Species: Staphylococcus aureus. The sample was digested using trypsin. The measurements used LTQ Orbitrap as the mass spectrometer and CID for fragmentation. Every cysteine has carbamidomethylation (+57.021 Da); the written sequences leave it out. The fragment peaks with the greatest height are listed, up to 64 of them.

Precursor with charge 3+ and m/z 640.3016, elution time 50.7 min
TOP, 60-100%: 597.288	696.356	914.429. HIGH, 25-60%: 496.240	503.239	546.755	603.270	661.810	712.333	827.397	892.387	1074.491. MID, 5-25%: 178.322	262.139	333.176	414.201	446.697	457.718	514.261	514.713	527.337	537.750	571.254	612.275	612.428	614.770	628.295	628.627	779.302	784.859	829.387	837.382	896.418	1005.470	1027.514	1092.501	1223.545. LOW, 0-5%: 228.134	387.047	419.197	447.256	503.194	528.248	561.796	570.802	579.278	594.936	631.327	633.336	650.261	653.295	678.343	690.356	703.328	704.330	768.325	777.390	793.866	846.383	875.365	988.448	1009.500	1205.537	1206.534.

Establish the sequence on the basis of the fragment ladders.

Neutral mass 1917.883 Da (precursor m/z 640.3016, 3+).

In the y series, reading runs from the C-terminus and begins at water plus a proton (19.018):
y2 262.139: +243.121 = perhaps D + K, or R + S (order unknown)
y3 333.176: +71.037 = A
y4 496.240: +163.064 = Y
y5 597.288: +101.048 = T
y6 696.356: +99.068 = V
y7 827.397: +131.041 = M
y8 914.429: +87.032 = S
y9 1027.514: +113.085 = L/I
From the last y ion up to MH+: 891.38 = residues not identified by this step

b ladder from the N-terminus, baseline proton = 1.007:
b2 228.134: +227.127 = perhaps A + R, or L/I + N, or Q + V (order unknown)
b4 503.194: +275.060 = perhaps C(+57.02) + D (order unknown)
b5 650.261: +147.067 = F
b6 779.302: +129.041 = E
b7 892.387: +113.085 = L/I
b8 1005.470: +113.083 = L/I
b9 1092.501: +87.031 = S
b10 1223.545: +131.044 = M

Combined: [gap 227.127][gap 275.060]FELLSMVTYA[gap 243.121]. These steps give only the mass of each gap. I and L are not distinguished.

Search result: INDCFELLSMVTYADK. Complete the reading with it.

IN accounts for the 227.127 gap (calc. 227.127).
DC[+57.0215] accounts for the 275.060 gap (calc. 275.058).
DK accounts for the 243.121 gap (calc. 243.122).
Total: 1917.885 Da calculated, 1917.883 Da from the precursor.

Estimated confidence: very high
Explained peaks: 262.139 -> y2 | 333.176 -> y3 | 496.240 -> y4 | 597.288 -> y5 | 696.356 -> y6 | 827.397 -> y7 | 414.201 -> y7++ | 914.429 -> y8 | 457.718 -> y8++ | 1027.514 -> y9 | 514.261 -> y9++ | 570.802 -> y10++ | 846.383 -> y14++ | 228.134 -> b2 | 503.194 -> b4 | 650.261 -> b5 | 779.302 -> b6 | 892.387 -> b7 | 1005.470 -> b8 | 1092.501 -> b9 | 1223.545 -> b10 | 579.278 -> y5-H2O | 678.343 -> y6-H2O | 896.418 -> y8-H2O | 1009.500 -> y9-H2O | 561.796 -> y10-H2O++ | 837.382 -> y14-H2O++ | 875.365 -> b7-NH3 | 988.448 -> b8-NH3 | 1074.491 -> b9-H2O | 1205.537 -> b10-H2O | 419.197 -> int(SMVT) | 1206.534 -> b10-H2O isotope